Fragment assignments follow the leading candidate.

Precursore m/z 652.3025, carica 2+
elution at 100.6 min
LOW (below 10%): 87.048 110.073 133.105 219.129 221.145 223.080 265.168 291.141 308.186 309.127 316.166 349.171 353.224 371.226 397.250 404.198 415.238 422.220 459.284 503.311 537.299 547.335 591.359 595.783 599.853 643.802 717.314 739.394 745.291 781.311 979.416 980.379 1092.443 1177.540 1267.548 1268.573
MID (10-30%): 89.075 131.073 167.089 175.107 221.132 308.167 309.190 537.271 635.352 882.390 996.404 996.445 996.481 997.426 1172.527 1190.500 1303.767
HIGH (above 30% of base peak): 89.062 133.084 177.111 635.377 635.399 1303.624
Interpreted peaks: y5 537.27, y8 882.39, y9 996.45, y10 1190.50, y10++ 595.78, b2 308.17, b3 422.22, y3-NH3 316.17, y9-NH3 979.42, y10-H2O 1172.53, b3-H2O 404.20, precursor-NH3++ 643.80, imm(H) 110.07
Best candidate: IH[Carbamidomethyl]NTEDGFASR
Confidence: 0.40
Could also be: none of these [0.60]
Measured neutral mass: 1302.590 Da

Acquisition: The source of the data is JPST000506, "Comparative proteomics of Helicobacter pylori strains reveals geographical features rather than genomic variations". Bacterial cell lysates digested with trypsin, with phosphopeptide analysis; LC-MS/MS on Q Exactive and TripleTOF 5600 instruments. Recorded for this sample: organism: Helicobacter pylori. Digestion was done with trypsin.